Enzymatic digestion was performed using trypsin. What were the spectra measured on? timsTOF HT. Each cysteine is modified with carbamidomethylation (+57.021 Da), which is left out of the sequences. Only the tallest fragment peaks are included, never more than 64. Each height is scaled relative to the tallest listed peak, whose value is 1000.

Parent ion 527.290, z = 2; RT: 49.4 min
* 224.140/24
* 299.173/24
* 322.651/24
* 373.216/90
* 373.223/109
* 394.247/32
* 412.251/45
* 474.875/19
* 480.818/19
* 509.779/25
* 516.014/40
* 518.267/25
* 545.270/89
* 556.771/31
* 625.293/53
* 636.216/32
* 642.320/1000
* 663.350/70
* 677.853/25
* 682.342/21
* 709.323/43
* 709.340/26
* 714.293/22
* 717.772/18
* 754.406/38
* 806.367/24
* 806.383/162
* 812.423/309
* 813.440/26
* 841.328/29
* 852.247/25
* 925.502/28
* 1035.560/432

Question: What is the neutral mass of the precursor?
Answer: The calculation (m/z − 1.00728) × 2 returns 1052.565 Da.

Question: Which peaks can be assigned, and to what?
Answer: 373.223 is y3 +PTR; 545.270 is y5 +GD; 642.320 is y6 +P; 812.423 is y8 +GL; 925.502 is y9 +L; 299.173 is b3 +QLG; 412.251 is b4 +L; 625.293 is y6-NH3; 224.140 is b2-H2O; 394.247 is b4-H2O; 663.350 is b7-H2O

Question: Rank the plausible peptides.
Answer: QLGLPGDPTR
Assignment confidence: 99%
Not ruled out: nothing close

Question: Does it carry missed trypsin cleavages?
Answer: None were missed.

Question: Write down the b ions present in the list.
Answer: b3 and b4.

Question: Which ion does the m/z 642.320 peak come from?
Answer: The ion y6 accounts for m/z 642.320: the last 6 residues (PGDPTR), charge 1+.

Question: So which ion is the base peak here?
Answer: Ion: y6. m/z: 642.320. Corresponds to the last 6 residues (PGDPTR), charge 1+.